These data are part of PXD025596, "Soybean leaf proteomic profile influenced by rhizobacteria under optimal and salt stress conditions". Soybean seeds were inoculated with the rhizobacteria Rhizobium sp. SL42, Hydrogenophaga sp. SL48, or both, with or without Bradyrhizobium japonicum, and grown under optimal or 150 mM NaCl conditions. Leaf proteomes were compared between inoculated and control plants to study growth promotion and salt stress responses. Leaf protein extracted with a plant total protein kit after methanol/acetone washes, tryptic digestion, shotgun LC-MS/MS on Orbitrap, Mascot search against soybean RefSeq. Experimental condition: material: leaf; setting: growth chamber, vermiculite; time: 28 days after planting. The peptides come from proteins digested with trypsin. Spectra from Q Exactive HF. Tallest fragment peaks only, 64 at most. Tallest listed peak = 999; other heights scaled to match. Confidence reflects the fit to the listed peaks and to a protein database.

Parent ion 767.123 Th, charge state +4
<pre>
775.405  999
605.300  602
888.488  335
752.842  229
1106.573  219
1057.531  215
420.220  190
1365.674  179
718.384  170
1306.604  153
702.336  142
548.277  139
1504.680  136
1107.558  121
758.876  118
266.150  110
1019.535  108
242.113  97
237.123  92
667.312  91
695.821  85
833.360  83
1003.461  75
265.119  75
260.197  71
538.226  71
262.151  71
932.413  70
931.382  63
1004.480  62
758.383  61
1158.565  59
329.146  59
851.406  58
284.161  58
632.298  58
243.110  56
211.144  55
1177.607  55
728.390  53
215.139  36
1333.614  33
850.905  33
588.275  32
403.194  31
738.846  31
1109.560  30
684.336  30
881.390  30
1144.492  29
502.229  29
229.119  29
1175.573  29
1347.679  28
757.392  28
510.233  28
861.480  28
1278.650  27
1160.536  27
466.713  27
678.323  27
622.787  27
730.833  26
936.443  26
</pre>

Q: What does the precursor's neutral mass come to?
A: 3064.463 Da, i.e. (m/z − 1.00728) × 4.

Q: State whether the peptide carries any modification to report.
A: No.

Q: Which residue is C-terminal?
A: The residue is arginine (R).

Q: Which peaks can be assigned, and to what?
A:
775.405 → y8
605.300 → y6
888.488 → y9
752.842 → b16²⁺
1106.573 → y11
420.220 → y4
1365.674 → y14
718.384 → y7
548.277 → y5
1504.680 → b16
266.150 → int. PVS-H2O
1019.535 → y10
667.312 → b14²⁺
695.821 → b15²⁺
833.360 → b8
1003.461 → b10
538.226 → b5
262.151 → y2
758.383 → y8-NH3
851.406 → b18²⁺ 13C
284.161 → int. PVS
243.110 → int. AGN
1177.607 → y12
1333.614 → b14
850.905 → b18²⁺
588.275 → y6-NH3
403.194 → y4-NH3
502.229 → b10²⁺
229.119 → b2
1347.679 → y14-H2O
757.392 → y8-H2O
510.233 → a5
1278.650 → y13
466.713 → b9²⁺
622.787 → b13-H2O²⁺

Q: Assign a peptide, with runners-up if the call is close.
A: DIDGHGTHVASTAAGNPVSTASMLGLGQGTSR, confident, 99%

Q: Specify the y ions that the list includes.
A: y2, y4, y5, y6, y7, y8, y9, y10, y11, y12, y13 and y14.